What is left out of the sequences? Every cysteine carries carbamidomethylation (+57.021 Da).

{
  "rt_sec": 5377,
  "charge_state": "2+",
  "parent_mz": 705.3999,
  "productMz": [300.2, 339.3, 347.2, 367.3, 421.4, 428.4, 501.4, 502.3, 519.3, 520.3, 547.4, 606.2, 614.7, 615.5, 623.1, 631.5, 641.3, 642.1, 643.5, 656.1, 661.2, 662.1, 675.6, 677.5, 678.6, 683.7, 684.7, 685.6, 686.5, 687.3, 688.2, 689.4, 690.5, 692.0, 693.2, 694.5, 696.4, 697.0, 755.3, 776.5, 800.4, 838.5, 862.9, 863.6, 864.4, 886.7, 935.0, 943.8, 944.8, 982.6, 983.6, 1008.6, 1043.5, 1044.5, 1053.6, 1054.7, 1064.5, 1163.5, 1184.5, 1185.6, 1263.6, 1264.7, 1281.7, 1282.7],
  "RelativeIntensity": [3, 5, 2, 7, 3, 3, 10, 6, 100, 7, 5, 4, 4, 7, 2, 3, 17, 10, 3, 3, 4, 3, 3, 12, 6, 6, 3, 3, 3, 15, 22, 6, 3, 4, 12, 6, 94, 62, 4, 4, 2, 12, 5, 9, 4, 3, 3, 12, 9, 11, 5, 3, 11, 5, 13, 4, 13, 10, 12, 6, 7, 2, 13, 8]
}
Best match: unidentified
Measured neutral mass: 1408.785 Da

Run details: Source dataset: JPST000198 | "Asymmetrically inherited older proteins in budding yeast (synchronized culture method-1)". The sample under study is from Saccharomyces cerevisiae. The sample: material: daughter cells; treatment: alpha-factor synchronization; time: one cell cycle after G1 release; fraction: fraction 22. Proteins were digested with trypsin. Spectra were acquired on LTQ Orbitrap. MS2 resolution: low (0.5 m/z tolerance).